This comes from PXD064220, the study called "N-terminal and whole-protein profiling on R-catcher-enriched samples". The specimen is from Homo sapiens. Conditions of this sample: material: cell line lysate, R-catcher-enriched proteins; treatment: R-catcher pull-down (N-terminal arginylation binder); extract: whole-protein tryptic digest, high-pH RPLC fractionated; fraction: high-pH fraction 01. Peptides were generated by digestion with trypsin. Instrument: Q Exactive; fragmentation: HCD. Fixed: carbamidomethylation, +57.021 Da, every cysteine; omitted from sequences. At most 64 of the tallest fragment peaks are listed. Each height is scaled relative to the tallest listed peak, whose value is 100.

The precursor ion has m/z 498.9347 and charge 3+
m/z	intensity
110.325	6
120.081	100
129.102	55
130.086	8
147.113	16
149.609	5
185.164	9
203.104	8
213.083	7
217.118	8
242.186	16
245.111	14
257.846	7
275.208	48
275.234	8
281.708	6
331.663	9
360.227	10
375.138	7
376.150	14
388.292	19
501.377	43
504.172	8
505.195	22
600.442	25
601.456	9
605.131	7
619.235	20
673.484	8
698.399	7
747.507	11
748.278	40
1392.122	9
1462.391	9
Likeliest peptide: TE(+14.02)MENEFVLIKK
Confidence in the match: probable, 85%
Molecular formula: C67H111N15O21S
Calculated monoisotopic mass: 1493.7800 Da
Mass error: +1.5 ppm
Cleavages seen: 10 of 11
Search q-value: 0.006
Protein match: Keratin, type II cytoskeletal 8 (KRT8, P05787)
Position in protein: 187-198
Order taken from the database: T1-E2
Identified fragments:
147.113: y1
275.208: y2
388.292: y3
501.377: y4
600.442: y5
747.507: y6
245.111: b2
376.150: b3
505.195: b4
619.235: b5
748.278: b6
129.102: y1-H2O
130.086: y1-NH3
217.118: a2
242.186: int. IK
360.227: int. FVL
504.172: int. MENE
120.081: imm(F)